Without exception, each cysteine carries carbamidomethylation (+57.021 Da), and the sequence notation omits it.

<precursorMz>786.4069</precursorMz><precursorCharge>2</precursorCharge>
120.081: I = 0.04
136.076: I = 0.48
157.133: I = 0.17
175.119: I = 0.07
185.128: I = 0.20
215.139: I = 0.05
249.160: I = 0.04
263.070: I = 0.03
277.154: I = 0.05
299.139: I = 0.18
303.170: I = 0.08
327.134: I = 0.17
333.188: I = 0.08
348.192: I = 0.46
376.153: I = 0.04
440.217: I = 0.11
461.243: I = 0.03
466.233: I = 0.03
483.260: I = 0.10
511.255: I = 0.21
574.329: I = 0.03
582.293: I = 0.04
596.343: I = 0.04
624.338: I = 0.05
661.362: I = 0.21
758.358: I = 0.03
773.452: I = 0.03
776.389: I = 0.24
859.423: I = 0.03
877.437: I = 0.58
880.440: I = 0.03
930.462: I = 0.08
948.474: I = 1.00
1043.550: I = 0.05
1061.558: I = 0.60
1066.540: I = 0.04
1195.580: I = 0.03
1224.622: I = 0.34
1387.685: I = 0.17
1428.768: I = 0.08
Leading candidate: AIYYLATDSLQSAR
Confidence: 0.99
PTMs: none; Backbone bonds with an ion: 11 of 13
What each peak is:
m/z 136.076: imm Y
m/z 157.133: a2+
m/z 175.119: y1+
m/z 185.128: b2+
m/z 249.160: int IY-CO
m/z 277.154: int IY
m/z 299.139: int YY-CO
m/z 327.134: int YY
m/z 333.188: y3+
m/z 348.192: b3+
m/z 440.217: int IYY
m/z 461.243: y4+
m/z 483.260: a4+
m/z 511.255: b4+
m/z 574.329: y5+
m/z 596.343: a5+
m/z 624.338: b5+
m/z 661.362: y6+
m/z 776.389: y7+
m/z 859.423: y8-H2O+
m/z 877.437: y8+
m/z 930.462: y9-H2O+
m/z 948.474: y9+
m/z 1043.550: y10-H2O+
m/z 1061.558: y10+
m/z 1224.622: y11+
m/z 1387.685: y12+

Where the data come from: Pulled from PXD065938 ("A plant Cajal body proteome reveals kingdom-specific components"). The biological source of the sample is Nicotiana benthamiana. Recorded for this sample: material: leaf nuclear fractions and isolated Cajal bodies; extract: fluorescence-activated sorted nuclei and particles, crosslink reversed; method: label-free, Orbitrap Exploris 480, top20 HCD; pooled peak list. Digested with trypsin. The peak lists were processed by MaxQuant, which moves fragments of known charge to their 1+ m/z.